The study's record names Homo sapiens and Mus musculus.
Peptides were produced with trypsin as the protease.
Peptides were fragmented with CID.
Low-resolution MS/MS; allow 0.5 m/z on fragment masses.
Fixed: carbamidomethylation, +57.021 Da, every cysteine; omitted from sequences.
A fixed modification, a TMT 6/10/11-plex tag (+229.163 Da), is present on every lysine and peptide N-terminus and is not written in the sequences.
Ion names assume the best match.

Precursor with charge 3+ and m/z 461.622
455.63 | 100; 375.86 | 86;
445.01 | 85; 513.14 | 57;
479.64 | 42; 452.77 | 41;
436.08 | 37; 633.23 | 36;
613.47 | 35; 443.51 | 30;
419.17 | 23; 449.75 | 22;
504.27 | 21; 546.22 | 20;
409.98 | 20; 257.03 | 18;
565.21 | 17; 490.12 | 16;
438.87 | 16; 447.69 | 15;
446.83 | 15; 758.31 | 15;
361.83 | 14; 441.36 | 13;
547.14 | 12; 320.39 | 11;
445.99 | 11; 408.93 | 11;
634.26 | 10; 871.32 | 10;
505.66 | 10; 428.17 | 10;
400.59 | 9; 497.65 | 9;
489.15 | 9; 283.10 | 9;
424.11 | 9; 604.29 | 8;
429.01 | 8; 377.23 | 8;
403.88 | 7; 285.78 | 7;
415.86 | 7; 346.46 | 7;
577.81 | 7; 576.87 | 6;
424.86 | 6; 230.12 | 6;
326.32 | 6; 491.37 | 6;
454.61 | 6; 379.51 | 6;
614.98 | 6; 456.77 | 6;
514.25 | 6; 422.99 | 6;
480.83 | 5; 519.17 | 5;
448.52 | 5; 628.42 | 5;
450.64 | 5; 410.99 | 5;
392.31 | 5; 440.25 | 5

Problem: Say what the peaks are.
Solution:
283.10: b3 2+
375.86: b5 2+
419.17: b6 2+
428.17: b2
447.69: b7 2+
455.63: precursor-H2O 3+
489.15: y2
504.27: b8 2+
546.22: y3
565.21: b3
633.23: y4
634.26: y4 M+1

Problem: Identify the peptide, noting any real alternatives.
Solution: VVHGQSGLK 90%

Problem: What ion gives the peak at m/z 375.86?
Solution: At m/z 375.86: b5 2+, corresponding to the first 5 residues (VVHGQ), charge 2+.

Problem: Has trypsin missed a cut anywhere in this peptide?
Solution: Zero.

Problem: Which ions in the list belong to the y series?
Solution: y2, y3 and y4.

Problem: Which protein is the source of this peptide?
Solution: DDB1- and CUL4-associated factor 5 (Dcaf5, Q80T85, Mus musculus), residues 916 to 924.